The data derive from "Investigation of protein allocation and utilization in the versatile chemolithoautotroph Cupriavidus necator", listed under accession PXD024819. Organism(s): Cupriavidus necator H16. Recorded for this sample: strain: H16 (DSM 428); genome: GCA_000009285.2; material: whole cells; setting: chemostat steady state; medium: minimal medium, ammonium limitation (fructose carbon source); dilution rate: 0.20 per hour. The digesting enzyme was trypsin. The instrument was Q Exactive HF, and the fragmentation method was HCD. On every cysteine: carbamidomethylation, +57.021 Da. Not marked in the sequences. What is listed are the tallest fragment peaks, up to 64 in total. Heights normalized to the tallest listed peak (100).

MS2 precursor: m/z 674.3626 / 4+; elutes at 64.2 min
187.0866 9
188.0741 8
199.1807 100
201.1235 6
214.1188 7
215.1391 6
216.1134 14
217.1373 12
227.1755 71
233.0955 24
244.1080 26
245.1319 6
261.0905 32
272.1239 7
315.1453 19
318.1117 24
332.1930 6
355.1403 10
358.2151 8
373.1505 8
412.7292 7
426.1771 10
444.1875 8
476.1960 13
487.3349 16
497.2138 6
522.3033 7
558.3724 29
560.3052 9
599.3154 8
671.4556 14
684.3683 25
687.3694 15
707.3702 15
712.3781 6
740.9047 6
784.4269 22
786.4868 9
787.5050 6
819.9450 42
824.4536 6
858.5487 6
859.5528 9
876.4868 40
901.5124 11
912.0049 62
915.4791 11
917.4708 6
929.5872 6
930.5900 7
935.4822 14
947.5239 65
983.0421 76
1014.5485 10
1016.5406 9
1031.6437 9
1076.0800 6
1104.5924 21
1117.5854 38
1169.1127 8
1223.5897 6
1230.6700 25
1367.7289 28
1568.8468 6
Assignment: LLMEGWAAALASIHITDDDIAALRK - 99%
Neutral mass: 2693.421 Da
Annotated peaks: 487.3349 -> y4 | 558.3724 -> y5 | 671.4556 -> y6 | 786.4868 -> y7 | 901.5124 -> y8 | 1016.5406 -> y9 | 1117.5854 -> y10 | 1230.6700 -> y11 | 1367.7289 -> y12 | 684.3683 -> y12++ | 740.9047 -> y13++ | 784.4269 -> y14++ | 819.9450 -> y15++ | 876.4868 -> y16++ | 912.0049 -> y17++ | 947.5239 -> y18++ | 983.0421 -> y19++ | 1076.0800 -> y20++ | 1104.5924 -> y21++ | 1169.1127 -> y22++ | 227.1755 -> b2 | 358.2151 -> b3 | 199.1807 -> a2 | 201.1235 -> internal SI | 214.1188 -> internal AAA | 215.1391 -> internal IT | 216.1134 -> internal GW-CO | 217.1373 -> internal LM-CO | 233.0955 -> internal ME-CO | 244.1080 -> internal GW | 245.1319 -> internal LM | 261.0905 -> internal ME | 315.1453 -> internal GWA | 318.1117 -> internal MEG | 355.1403 -> internal EGW-H2O | 373.1505 -> internal EGW | 444.1875 -> internal EGWA